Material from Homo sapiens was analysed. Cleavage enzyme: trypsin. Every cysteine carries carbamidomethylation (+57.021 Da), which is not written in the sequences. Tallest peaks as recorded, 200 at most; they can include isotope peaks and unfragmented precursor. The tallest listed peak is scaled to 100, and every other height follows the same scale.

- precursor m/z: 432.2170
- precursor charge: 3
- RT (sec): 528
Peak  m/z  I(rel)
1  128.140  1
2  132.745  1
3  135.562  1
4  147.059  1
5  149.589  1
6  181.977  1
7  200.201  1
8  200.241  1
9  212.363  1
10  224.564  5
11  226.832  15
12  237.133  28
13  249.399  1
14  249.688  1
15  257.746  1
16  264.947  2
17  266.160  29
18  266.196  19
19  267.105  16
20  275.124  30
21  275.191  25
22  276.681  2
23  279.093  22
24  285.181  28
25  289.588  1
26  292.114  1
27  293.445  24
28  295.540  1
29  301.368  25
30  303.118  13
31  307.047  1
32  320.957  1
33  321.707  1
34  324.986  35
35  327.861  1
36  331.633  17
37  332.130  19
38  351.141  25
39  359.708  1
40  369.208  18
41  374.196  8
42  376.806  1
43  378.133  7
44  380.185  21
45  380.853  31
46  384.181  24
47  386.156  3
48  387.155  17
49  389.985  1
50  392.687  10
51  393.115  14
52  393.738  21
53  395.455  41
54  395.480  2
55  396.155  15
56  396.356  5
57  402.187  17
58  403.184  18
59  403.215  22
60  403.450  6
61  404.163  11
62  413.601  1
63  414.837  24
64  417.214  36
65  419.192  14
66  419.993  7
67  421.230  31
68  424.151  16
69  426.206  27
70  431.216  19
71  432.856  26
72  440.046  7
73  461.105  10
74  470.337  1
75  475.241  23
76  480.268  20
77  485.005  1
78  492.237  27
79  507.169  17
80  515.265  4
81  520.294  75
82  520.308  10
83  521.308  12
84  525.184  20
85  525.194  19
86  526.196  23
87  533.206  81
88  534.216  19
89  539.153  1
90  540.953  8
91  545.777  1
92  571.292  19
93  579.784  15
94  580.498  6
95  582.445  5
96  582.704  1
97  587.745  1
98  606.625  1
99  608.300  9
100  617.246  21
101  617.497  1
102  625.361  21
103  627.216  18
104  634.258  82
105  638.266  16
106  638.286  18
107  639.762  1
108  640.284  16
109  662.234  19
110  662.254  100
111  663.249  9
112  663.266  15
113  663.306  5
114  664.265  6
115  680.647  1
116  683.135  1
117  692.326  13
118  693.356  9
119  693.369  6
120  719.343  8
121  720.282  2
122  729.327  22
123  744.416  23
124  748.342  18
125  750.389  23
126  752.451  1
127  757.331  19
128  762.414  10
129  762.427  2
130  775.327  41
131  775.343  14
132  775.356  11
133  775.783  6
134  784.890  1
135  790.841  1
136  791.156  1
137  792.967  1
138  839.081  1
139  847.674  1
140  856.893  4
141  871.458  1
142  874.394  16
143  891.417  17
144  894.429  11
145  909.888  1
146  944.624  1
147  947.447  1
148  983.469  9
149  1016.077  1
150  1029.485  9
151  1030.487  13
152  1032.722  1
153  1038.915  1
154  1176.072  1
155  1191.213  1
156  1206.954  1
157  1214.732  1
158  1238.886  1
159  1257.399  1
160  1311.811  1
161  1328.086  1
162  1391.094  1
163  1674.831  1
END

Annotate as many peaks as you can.
421.230: y3 +HHK; 520.294: y4 +V; 762.414: y6 +EI; 275.124: b2 +HH; 404.163: b3 +E; 533.206: b4 +E; 267.105: b4^2; 662.254: b5 +E; 331.633: b5^2; 775.343: b6 +I; 874.394: b7 +V; 266.160: y2-H2O; 403.215: y3-H2O; 744.416: y6-H2O; 386.156: b3-H2O; 757.331: b6-H2O; 426.206: p-H2O^3

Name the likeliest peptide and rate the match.
1. HHEEEIVHHK | 0.99

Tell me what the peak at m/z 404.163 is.
Ion b3 is the peak at m/z 404.163: the first 3 residues (HHE), charge 1+.